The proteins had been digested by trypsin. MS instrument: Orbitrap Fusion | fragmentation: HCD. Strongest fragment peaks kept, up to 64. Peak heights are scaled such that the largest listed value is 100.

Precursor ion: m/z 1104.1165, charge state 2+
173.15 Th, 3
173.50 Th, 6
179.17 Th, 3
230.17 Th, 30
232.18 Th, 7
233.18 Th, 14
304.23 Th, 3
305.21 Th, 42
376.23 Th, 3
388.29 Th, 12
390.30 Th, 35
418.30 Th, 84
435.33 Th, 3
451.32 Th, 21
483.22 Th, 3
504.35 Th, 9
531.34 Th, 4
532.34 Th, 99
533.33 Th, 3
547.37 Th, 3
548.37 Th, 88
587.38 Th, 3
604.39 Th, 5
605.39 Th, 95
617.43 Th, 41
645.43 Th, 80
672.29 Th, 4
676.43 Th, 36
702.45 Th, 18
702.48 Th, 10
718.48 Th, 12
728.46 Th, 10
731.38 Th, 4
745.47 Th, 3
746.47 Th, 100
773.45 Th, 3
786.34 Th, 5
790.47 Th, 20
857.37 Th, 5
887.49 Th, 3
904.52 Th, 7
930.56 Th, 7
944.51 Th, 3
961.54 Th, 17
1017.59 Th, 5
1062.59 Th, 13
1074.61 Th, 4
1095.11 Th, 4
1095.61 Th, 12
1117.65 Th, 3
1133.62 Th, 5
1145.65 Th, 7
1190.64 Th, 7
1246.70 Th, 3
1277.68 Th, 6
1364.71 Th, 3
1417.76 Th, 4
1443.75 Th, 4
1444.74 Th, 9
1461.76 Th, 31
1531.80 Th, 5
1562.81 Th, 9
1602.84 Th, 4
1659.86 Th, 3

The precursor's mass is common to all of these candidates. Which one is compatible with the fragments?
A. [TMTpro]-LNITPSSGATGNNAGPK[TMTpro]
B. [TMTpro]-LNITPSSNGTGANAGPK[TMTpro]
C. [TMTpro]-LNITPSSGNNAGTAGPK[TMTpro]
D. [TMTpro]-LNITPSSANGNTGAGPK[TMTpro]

The answer is A. The b and y ion matches total 28 for A, 21 for B, 21 for C and 19 for D.

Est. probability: 99%
Assignments:
b(4): 746.47
b(2): 532.34
y(3): 605.39
y(2): 548.37
b(1): 418.30
b(3): 645.43
cleaved tag: 305.21
a(3): 617.43
y(4): 676.43
a(1): 390.30
y(13): 1461.76
y(1): 451.32
y(5): 790.47
y(7): 961.54
y(8): 1062.59
prec-NH3²⁺: 1095.61
a(4): 718.48
b(4)-H2O: 728.46
a(2): 504.35
y(13)-NH3: 1444.74
y(14): 1562.81
y(10): 1190.64
b(6): 930.56
y(6): 904.52
b(9): 1145.65
y(11): 1277.68
b(7): 1017.59
b(13): 1531.80
y(9): 1133.62
b(8): 1074.61
prec-H2O²⁺: 1095.11
y(13)²⁺: 731.38
y(13)-H2O: 1443.75
b(12): 1417.76
b(14): 1602.84
y(12): 1364.71
y(5)-NH3: 773.45
b(10): 1246.70
y(7)-NH3: 944.51
y(6)-NH3: 887.49
b(15): 1659.86
y(3)-H2O: 587.38
a(9): 1117.65